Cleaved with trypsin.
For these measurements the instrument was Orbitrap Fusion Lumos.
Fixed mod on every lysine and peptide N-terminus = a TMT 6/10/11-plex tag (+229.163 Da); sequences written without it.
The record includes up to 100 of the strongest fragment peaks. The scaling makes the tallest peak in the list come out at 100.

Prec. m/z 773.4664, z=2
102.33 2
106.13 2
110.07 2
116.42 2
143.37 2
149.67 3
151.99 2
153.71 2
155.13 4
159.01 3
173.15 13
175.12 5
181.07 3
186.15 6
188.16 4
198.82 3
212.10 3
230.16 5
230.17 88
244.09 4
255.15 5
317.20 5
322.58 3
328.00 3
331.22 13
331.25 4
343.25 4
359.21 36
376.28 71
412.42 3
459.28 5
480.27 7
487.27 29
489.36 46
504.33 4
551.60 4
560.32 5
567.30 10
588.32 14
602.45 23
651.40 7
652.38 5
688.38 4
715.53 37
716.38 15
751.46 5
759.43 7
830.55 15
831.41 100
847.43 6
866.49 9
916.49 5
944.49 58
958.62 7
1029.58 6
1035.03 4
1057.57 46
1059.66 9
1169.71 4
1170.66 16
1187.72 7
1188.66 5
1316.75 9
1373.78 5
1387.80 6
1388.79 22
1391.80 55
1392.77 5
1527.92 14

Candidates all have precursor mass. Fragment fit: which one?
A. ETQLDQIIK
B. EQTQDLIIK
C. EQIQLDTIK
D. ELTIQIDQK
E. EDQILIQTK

B fits best.

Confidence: 99%
Fragment matches: 230.17 whole tag; 244.09 internal-QD; 331.22 a1; 359.21 b1; 376.28 y1; 459.28 a2; 487.27 b2; 489.36 y2; 560.32 a3; 588.32 b3; 602.45 y3; 688.38 a4; 715.53 y4; 716.38 b4; 830.55 y5; 831.41 b5; 916.49 a6; 944.49 b6; 958.62 y6; 1029.58 a7; 1057.57 b7; 1059.66 y7; 1169.71 y8-H2O; 1170.66 b8; 1187.72 y8